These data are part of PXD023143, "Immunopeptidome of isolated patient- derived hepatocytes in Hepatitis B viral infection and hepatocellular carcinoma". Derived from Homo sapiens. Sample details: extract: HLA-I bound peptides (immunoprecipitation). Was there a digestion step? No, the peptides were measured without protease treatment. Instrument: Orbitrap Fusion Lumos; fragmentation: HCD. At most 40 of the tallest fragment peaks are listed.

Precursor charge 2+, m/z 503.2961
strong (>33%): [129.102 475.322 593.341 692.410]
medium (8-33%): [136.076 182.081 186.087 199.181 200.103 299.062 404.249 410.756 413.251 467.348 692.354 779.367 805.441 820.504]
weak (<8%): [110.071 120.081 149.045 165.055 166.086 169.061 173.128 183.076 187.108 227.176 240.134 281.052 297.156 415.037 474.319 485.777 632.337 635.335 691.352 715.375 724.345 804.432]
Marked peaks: 166.086 -> y1, 593.341 -> y5, 692.410 -> y6, 820.504 -> y7, 410.756 -> y7^2, 186.087 -> b2, 413.251 -> b4, 169.061 -> b2-NH3, 297.156 -> b3-NH3, 120.081 -> F immonium
Call: GQKVGTLRF
Confidence: 0.99
PTMs: none
Molecular formula: C45H76N14O12
Calculated monoisotopic mass: 1004.5767 Da
Mass error: +0.9 ppm
Cleavages seen: 4 of 8
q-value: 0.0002
Source protein: CAP-Gly domain-containing linker protein 4 (CLIP4, Q8N3C7)
Organism: Homo sapiens
Neutral mass: 1004.578 Da
Residues the ladder does not order: G1-Q2, G5-R8